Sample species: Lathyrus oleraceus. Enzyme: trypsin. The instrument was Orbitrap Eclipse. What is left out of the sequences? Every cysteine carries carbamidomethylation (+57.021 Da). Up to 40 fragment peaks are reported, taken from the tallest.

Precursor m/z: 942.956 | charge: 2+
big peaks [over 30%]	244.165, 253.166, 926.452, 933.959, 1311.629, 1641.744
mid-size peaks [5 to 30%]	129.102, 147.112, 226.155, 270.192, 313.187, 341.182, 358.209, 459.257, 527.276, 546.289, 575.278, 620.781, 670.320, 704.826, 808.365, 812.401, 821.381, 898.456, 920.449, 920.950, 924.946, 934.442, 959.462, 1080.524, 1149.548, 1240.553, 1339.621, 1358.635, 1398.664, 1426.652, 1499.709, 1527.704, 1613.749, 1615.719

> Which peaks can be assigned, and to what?
147.112 y1 | 244.165 y2 | 358.209 y3 | 459.257 y4 | 546.289 y5 | 959.462 y9 | 1358.635 y13 | 1615.719 y15 | 808.365 y15^2+ | 270.192 b2 | 527.276 b4 | 812.401 b7 | 926.452 b8 | 1080.524 b10 | 1240.553 b11 | 620.781 b11^2+ | 1339.621 b12 | 670.320 b12^2+ | 1426.652 b13 | 1527.704 b14 | 1641.744 b15 | 821.381 b15^2+ | 129.102 y1-H2O | 226.155 y2-H2O | 341.182 y3-NH3 | 253.166 b2-NH3 | 704.826 b13-H2O^2+ | 898.456 a8 | 1311.629 a12 | 1398.664 a13 | 1499.709 a14 | 1613.749 a15 | 933.959 p-H2O^2+ | 934.442 p-NH3^2+

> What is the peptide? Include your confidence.
IRPCPSTNPGCVSTNPK
Assignment confidence: secure

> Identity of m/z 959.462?
The ion observed at m/z 959.462 is y9. It represents the last 9 residues (PGCVSTNPK), charge 1+.